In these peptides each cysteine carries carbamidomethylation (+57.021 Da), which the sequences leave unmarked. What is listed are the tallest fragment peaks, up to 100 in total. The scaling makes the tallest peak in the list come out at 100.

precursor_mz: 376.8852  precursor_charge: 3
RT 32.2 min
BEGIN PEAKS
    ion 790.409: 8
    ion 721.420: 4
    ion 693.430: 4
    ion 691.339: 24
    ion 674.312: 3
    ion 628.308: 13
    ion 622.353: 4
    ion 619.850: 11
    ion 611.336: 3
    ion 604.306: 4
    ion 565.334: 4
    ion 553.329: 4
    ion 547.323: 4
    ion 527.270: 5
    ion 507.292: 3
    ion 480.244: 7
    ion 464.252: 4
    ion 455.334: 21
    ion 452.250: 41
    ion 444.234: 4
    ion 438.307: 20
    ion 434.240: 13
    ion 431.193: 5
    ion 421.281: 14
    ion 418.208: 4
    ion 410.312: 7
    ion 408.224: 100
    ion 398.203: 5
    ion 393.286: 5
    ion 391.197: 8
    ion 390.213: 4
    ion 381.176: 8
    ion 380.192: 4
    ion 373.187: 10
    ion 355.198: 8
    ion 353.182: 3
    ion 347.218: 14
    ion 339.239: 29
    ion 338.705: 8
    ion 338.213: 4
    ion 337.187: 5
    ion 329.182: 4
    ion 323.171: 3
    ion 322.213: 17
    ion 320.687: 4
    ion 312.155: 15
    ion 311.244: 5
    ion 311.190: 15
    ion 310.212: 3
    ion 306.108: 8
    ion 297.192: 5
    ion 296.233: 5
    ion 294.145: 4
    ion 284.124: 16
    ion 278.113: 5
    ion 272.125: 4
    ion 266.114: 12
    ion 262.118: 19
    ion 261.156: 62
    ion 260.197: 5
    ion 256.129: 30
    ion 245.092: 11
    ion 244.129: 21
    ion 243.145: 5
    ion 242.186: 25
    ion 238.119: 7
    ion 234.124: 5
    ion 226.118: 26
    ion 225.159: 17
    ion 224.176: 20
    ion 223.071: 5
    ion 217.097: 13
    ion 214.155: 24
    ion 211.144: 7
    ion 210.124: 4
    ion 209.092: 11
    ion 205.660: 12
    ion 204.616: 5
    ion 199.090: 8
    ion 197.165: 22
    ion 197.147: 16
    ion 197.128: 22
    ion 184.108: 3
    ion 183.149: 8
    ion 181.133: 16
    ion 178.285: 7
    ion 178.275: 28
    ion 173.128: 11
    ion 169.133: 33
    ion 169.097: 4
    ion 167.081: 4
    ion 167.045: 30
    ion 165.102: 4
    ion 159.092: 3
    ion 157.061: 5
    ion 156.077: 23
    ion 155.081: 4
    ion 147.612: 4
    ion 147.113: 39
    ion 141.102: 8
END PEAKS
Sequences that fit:
#1 KLPVDS(-18.01)VFNK, 75%
#2 KLPVD(-18.01)SVFNK, 15%
The doubt is over which residue is modified.
Measured neutral mass: 1127.634 Da
Interpreted peaks under the best match:
* 147.113 = y(1)
* 204.616 = y(3)²⁺
* 211.144 = b(4)-NH3²⁺
* 224.176 = b(2)-H2O
* 225.159 = b(2)-NH3
* 242.186 = b(2)
* 243.145 = y(2)-H2O
* 244.129 = y(2)-NH3
* 261.156 = y(2)
* 266.114 = internal-VDS(-18.01)-H2O
* 284.124 = internal-VDS(-18.01)
* 310.212 = internal-LPV
* 311.244 = a(3)
* 312.155 = internal-PVD
* 322.213 = b(3)-NH3
* 339.239 = b(3)
* 381.176 = internal-PVDS(-18.01)
* 390.213 = y(3)-H2O
* 391.197 = y(3)-NH3
* 408.224 = y(3)
* 410.312 = a(4)
* 421.281 = b(4)-NH3
* 431.193 = internal-DS(-18.01)VF
* 438.307 = b(4)
* 444.234 = y(8)²⁺
* 480.244 = internal-PVDS(-18.01)V
* 507.292 = y(4)
* 553.329 = b(5)
* 622.353 = b(6)
* 674.312 = y(6)-NH3
* 691.339 = y(6)
* 693.430 = a(7)
* 721.420 = b(7)
* 790.409 = y(7)

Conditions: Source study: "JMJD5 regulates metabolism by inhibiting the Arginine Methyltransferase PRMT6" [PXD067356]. Species listed for the study: Homo sapiens and Mus musculus. Conditions of this sample: genotype: JMJD5 catalytically dead mutant. Peptides were generated by digestion with trypsin. Note that the data were acquired on Orbitrap Fusion Lumos with HCD fragmentation.